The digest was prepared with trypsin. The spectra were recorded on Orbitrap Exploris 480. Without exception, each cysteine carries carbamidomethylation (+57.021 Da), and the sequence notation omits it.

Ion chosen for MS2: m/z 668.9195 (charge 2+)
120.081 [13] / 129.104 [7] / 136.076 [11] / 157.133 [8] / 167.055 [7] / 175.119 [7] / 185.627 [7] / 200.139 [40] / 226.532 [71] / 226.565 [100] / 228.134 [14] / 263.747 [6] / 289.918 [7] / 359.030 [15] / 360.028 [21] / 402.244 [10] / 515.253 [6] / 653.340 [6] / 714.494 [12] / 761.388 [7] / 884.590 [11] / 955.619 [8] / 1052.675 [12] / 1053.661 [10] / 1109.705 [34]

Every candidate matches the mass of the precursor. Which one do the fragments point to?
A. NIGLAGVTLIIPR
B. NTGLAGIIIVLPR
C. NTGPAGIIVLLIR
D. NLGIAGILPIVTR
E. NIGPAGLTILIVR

E.

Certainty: 99%
Fragment assignments:
y1: 175.119
a2: 200.139
b2: 228.134
y6: 714.494
y8: 884.590
y9: 955.619
y10: 1052.675
y11: 1109.705